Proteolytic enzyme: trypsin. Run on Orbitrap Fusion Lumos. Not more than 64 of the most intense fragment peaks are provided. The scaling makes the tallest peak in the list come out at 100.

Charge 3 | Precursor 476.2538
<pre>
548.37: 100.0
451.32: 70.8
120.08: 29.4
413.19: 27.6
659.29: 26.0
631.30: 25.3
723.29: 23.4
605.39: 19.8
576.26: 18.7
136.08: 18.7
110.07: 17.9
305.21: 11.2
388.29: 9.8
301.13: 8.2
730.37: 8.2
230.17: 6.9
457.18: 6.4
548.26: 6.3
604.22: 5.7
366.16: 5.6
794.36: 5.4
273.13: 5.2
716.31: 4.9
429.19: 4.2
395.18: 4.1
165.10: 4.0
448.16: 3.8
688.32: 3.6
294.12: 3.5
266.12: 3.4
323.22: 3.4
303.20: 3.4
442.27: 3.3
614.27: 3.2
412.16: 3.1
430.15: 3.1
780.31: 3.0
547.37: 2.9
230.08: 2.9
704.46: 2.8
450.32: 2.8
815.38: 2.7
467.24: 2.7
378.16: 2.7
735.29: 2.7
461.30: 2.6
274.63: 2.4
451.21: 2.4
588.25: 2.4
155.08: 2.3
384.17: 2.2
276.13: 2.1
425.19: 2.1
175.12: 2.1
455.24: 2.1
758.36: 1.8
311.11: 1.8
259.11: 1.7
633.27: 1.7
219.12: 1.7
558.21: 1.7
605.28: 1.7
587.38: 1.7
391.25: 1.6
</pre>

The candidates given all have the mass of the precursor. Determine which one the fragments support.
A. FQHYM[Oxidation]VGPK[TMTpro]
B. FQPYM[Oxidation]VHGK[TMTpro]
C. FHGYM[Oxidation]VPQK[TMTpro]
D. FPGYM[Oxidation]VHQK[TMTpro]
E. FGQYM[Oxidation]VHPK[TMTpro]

A - FQHYM[Oxidation]VGPK[TMTpro].

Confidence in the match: near certain, 99%
Annotation:
548.37  y2
451.32  y1
120.08  imm(F)
413.19  b3
659.29  b5-CH4SO
723.29  b5
605.39  y3
576.26  b4
136.08  imm(Y)
110.07  imm(H)
305.21  cleaved tag
301.13  internal HY
548.26  a4
273.13  internal HY-CO
429.19  internal QHY
395.18  b3-H2O
448.16  internal HYM[Oxidation]
266.12  internal QH
303.20  y3++
704.46  y4
815.38  b7-CH4SO
155.08  internal GP
276.13  b2
758.36  b6-CH4SO
311.11  internal YM[Oxidation]
259.11  b2-NH3
587.38  y3-H2O